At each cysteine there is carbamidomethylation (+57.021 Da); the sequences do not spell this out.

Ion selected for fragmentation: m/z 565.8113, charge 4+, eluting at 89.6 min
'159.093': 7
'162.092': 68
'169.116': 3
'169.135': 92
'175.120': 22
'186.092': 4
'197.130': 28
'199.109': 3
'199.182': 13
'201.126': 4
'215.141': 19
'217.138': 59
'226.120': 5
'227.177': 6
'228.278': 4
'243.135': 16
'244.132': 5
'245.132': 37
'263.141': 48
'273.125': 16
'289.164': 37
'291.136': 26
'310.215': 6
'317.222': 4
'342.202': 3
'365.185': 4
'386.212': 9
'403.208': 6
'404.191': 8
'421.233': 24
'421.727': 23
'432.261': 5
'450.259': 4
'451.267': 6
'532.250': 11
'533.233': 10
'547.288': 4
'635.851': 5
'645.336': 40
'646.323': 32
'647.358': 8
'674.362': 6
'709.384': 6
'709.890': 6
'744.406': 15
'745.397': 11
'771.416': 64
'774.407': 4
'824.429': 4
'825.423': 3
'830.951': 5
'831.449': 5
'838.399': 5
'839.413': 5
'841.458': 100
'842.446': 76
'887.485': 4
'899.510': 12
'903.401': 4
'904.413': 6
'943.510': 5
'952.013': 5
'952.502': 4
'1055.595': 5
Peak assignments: 175.120 y1; 674.362 y6; 771.416 y7; 386.212 y7^2; 899.510 y8; 450.259 y8^2; 1055.595 y10; 635.851 y12^2; 709.384 y13^2; 830.951 y15^2; 887.485 y16^2; 952.013 y17^2; 245.132 b2; 943.510 y17-NH3^2; 217.138 a2; 709.890 y13^2+i; 831.449 y15^2+i
Putative peptide: LMIELDKFSQGVKPGNNTIR (prob. 99%)
Mods: none
Formula: C99H166N28O30S
Share of listed intensity explained: 24%
Backbone bonds with an ion: 11 of 19
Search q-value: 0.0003
Residues whose order the peaks leave open: L1-M2, D6-K7, S9-Q10, G11-V12, G15-I19

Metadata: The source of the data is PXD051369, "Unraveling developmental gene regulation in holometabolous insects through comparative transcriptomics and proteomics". The biological source of the sample is Bombyx mori. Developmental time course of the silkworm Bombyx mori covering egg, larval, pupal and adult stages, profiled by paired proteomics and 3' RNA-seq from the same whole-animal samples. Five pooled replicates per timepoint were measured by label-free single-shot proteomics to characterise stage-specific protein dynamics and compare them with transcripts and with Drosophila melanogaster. The peptides come from proteins digested with trypsin. Spectra were recorded on Orbitrap Exploris 480 using HCD fragmentation.